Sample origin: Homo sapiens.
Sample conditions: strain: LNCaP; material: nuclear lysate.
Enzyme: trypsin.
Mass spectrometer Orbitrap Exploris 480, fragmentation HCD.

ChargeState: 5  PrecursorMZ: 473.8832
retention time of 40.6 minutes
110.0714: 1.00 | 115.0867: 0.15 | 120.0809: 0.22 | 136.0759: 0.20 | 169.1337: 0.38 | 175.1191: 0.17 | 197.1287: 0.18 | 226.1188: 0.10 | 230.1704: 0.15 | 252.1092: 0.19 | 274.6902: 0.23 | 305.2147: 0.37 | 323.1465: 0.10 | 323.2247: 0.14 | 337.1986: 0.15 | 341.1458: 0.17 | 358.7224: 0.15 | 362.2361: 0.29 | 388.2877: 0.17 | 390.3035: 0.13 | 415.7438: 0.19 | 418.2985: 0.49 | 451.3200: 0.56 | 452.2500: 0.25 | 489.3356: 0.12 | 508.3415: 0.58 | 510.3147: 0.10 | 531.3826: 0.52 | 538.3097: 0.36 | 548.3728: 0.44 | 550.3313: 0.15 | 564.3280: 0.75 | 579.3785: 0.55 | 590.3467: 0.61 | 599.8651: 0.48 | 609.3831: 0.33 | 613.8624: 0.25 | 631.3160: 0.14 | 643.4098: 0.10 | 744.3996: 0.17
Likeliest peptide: [TMTpro]-GLDPARVNVPVIGGHAGK[TMTpro] (very high)
Chemical formula: C93[13C]14H179N27[15N]4O28 | Calculated monoisotopic mass: 2364.3887 Da | Cleavages seen: 9 of 17 | From protein: Malate dehydrogenase, mitochondrial (MDH2, P40926) | Position in protein: 186-203 | Organism: Homo sapiens | Measured neutral mass: 2364.380 Da
Assigned peaks: Imm-H = 110.07, b8++ = 564.33, b3 = 590.35, y2 = 508.34, y1 = 451.32, y3 = 579.38, internal-VP-CO = 169.13, whole tag = 305.21, internal-PARVN = 538.31, b1 = 362.24, b9++ = 613.86, internal-GGH = 252.11, y6++ = 415.74, internal-VP = 197.13, y4++ = 358.72, internal-GGHA = 323.15